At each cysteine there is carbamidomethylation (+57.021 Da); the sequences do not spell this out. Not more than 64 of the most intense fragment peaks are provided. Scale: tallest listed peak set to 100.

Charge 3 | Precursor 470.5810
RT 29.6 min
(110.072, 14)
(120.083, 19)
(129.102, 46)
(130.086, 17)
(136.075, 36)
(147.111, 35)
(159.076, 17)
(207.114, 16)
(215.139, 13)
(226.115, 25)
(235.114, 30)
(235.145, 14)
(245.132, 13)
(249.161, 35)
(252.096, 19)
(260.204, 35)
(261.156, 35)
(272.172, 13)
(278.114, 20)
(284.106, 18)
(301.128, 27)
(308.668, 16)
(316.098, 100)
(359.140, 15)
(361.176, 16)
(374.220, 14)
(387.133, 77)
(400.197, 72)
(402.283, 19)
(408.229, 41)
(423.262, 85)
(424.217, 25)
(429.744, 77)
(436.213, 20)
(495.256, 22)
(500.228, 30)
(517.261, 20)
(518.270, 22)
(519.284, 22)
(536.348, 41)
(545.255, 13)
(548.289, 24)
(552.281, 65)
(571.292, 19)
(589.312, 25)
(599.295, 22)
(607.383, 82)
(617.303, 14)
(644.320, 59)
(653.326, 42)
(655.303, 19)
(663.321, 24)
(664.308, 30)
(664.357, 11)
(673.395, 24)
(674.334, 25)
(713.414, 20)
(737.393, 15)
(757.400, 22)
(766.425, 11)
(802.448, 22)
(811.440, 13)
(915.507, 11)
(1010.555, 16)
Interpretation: VYHPFITGAYNK 0.99
Molecular formula: C68H96N16O17
Calculated mass: 1408.7139 Da
Intensity explained: 29%
Cleavages seen: 8 of 11
Precursor neutral mass: 1408.721 Da
Peak labels:
  110.072 imm(H)
  120.083 imm(F)
  129.102 y1-H2O
  130.086 y1-NH3
  136.075 imm(Y)
  147.111 y1
  235.145 a2
  245.132 b2-H2O
  261.156 y2
  400.197 b3
  424.217 y3
  495.256 y4
  552.281 y5
  644.320 b5
  653.326 y6
  757.400 b6

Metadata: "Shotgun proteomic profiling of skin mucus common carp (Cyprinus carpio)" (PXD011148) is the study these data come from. In terms of species, the sample is from Cyprinus carpio. The study examines how common carp skin mucus proteins change after exposure to the ciliate parasite Ichthyophthirius multifiliis. Fish were exposed by cohabitation with naturally infected gourami, and their skin mucus was sampled at 1 and 9 days post-exposure, alongside non-exposed controls (3 fish per group). The sample: material: skin mucus; treatment: Ichthyophthirius multifiliis exposure by cohabitation; time: 1 day post-exposure; group: exposed 1 day. Cleavage enzyme: trypsin. What were the spectra measured on? TripleTOF 5600.